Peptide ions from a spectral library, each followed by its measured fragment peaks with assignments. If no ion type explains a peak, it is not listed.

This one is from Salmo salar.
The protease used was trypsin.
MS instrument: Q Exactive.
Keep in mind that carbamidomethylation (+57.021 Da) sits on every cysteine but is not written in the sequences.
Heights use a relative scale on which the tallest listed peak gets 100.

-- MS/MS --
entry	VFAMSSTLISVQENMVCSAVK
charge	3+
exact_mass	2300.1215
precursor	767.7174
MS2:
Ion at 219.1485, int. 100 <a2>
Ion at 247.1445, int. 98 <b2>
Ion at 318.1814, int. 59 <b3>
Ion at 404.2512, int. 17 <y4>
Ion at 449.2207, int. 14 <b4>
Ion at 564.2794, int. 86 <y5>
Ion at 663.3502, int. 51 <y6>
Ion at 794.3847, int. 30 <y7>
Ion at 819.4072, int. 24 <b8-H2O>
Ion at 908.4316, int. 83 <y8>
Ion at 1019.4925, int. 19 <y19-NH3^2>
Ion at 1037.4777, int. 79 <y9>
Ion at 1148.5061, int. 21 <y10-NH3>
Ion at 1165.5349, int. 65 <y10>
Ion at 1351.6201, int. 31 <y12>
Estimated confidence: confident